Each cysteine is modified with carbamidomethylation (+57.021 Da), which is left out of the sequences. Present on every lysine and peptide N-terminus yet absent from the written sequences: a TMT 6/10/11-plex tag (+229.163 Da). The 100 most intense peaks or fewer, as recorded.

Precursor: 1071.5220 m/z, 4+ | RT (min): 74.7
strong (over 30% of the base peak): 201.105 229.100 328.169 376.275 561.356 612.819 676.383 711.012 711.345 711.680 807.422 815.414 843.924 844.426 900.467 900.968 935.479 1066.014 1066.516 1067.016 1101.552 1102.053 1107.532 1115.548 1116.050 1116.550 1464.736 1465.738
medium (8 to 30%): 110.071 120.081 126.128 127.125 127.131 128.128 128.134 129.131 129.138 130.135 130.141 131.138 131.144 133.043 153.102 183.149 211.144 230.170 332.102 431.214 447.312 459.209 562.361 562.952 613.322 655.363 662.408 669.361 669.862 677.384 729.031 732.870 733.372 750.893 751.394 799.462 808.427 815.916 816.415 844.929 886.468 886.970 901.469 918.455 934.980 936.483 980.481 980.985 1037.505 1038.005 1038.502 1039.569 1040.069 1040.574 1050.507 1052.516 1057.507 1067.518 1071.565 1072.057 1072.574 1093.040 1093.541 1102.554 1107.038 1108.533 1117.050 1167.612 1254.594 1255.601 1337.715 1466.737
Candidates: {"AFITHSGSHGIYEGICNGVPMVMMPLFGDQMDNAK": "confident, 99%"}
Elemental formula: C182[13C]8H294N46[15N]2O54S5; Theoretical neutral mass: 4282.0548 Da; Error: +1.0 ppm; Explained intensity: 87%; Cleavages seen: 23 of 34; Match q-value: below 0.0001; Observed mass: 4282.059 Da; Stretches of unproven order: A1-I3, S6-H9, P20-M24, P25-L26, D32-N33
Fragment matches: 110.071: immonium H; 120.081: immonium F; 126.128: tag reporter; 127.125: tag reporter; 127.131: tag reporter; 128.128: tag reporter; 128.134: tag reporter; 129.131: tag reporter; 129.138: tag reporter; 130.135: tag reporter; 130.141: tag reporter; 131.138: tag reporter; 131.144: tag reporter; 133.043: immonium C(cam); 183.149: internal PL-CO; 201.105: internal PM-CO; 211.144: internal PL; 229.100: internal PM; 230.170: tag ion; 328.169: internal VPM; 332.102: internal CNG; 376.275: y1; 447.312: y2; 459.209: internal PMVM; 561.356: b3; 562.361: b3+i; 562.952: b14³⁺; 612.819: b10²⁺; 613.322: b10²⁺+i; 662.408: b4; 669.361: b11²⁺; 669.862: b11²⁺+i; 676.383: y4; 677.384: y4+i; 711.012: b18³⁺; 711.345: b18³⁺+i; 711.680: b18³⁺+2i; 732.870: y11²⁺; 733.372: y11²⁺+i; 750.893: b12²⁺; 751.394: b12²⁺+i; 799.462: b5; 807.422: y5; 808.427: y5+i; 815.414: b13²⁺; 815.916: b13²⁺+i; 816.415: b13²⁺+2i; 843.924: b14²⁺; 844.426: b14²⁺+i; 844.929: b14²⁺+2i; 900.467: b15²⁺; 900.968: b15²⁺+i; 901.469: b15²⁺+2i; 918.455: y6-NH3; 935.479: y6; 936.483: y6+i; 980.481: b16²⁺; 980.985: b16²⁺+i; 1037.505: b17²⁺; 1038.005: b17²⁺+i; 1038.502: b17²⁺+2i; 1050.507: y7; 1057.507: b18-NH3²⁺; 1066.014: b18²⁺; 1066.516: b18²⁺+i; 1067.016: b18²⁺+2i; 1067.518: b18²⁺+3i; 1107.038: b19-NH3²⁺; 1107.532: y8; 1108.533: y8+i; 1115.548: b19²⁺; 1116.050: b19²⁺+i; 1116.550: b19²⁺+2i; 1117.050: b19²⁺+3i; 1167.612: b9; 1254.594: y9; 1255.601: y9+i; 1337.715: b11; 1464.736: y11; 1465.738: y11+i; 1466.737: y11+2i

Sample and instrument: Material from Mus musculus was analysed. Experimental condition: strain: C57BL/6N; sex: male and female mixed in TMT set. The peptides come from proteins digested with trypsin. How were the spectra acquired? On Orbitrap Exploris 240, using HCD.